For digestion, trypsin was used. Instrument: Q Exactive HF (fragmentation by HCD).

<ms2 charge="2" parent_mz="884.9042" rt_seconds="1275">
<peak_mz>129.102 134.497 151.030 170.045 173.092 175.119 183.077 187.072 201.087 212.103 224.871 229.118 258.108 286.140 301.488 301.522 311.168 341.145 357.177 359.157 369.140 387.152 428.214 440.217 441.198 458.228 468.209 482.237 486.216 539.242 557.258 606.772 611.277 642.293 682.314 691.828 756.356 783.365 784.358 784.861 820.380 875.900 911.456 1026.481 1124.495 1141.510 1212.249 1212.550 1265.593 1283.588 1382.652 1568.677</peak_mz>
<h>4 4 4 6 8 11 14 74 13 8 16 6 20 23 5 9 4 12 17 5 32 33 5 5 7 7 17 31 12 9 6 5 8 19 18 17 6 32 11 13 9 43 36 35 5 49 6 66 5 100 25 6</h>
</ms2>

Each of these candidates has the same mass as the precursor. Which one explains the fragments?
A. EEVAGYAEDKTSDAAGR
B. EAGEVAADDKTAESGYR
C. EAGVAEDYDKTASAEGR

The answer is EAGEVAADDKTAESGYR, option B.

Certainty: 0.99
Peak assignments: 173.092 is a2 | 175.119 is y1 | 183.077 is b2-H2O | 187.072 is int(GE) | 201.087 is b2 | 229.118 is int(EV) | 258.108 is b3 | 286.140 is int(GEV) | 357.177 is int(AGEV) | 359.157 is a4 | 369.140 is b4-H2O | 387.152 is b4 | 468.209 is b5-H2O | 482.237 is y4 | 486.216 is b5 | 539.242 is b6-H2O | 557.258 is b6 | 606.772 is y11++ | 611.277 is y5 | 642.293 is y12++ | 682.314 is y6 | 691.828 is y13++ | 756.356 is y14++ | 783.365 is y7 | 784.861 is y15++ | 820.380 is y16++ | 875.900 is prec-H2O++ | 911.456 is y8 | 1026.481 is y9 | 1124.495 is y10-NH3 | 1141.510 is y10 | 1212.550 is y11 | 1283.588 is y12 | 1382.652 is y13